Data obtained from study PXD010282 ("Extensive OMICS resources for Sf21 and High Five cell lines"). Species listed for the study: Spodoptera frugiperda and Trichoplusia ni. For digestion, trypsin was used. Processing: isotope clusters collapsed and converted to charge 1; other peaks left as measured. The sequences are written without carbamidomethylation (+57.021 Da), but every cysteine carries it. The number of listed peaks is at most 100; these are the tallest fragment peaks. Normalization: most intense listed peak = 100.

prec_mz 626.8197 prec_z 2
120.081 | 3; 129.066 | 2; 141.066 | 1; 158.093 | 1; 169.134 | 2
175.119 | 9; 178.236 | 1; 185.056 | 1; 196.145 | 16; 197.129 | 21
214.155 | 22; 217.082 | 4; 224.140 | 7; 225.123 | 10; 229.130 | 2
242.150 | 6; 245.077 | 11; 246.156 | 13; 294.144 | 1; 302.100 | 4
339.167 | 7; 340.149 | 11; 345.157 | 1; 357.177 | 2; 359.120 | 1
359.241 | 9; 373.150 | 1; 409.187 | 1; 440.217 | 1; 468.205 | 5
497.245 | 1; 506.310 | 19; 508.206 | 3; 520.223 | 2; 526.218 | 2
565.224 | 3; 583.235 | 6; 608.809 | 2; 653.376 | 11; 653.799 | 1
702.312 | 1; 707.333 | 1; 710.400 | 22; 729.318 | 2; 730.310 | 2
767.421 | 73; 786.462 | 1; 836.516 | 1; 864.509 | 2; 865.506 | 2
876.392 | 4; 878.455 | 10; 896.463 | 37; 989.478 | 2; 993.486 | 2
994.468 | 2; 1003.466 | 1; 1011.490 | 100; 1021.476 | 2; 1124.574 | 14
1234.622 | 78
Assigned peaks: 120.081 Imm-F, 158.093 y(1)-NH3, 175.119 y(1), 214.155 a(2), 217.082 int DE-CO, 224.140 b(2)-H2O, 225.123 b(2)-NH3, 229.130 y(2)-NH3, 242.150 b(2), 245.077 int DE, 246.156 y(2), 302.100 int DEG, 339.167 b(3)-H2O, 340.149 b(3)-NH3, 357.177 b(3), 359.120 int DEGG, 359.241 y(3), 409.187 int GGFF, 440.217 y(8)-NH3²⁺, 468.205 b(4)-H2O, 497.245 y(9)-H2O²⁺, 506.310 y(4), 526.218 b(5)-NH3, 583.235 b(6)-NH3, 653.376 y(5), 710.400 y(6), 729.318 b(7)-H2O, 730.310 b(7)-NH3, 767.421 y(7), 876.392 b(8)-H2O, 878.455 y(8)-H2O, 896.463 y(8), 989.478 b(9)-H2O, 993.486 y(9)-H2O, 994.468 y(9)-NH3, 1011.490 y(9), 1124.574 y(10)
Peptide: QLDEGGFFIAR (prob. 99%)
Calculated monoisotopic mass: 1251.6248 Da
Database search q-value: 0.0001
Neutral mass: 1251.625 Da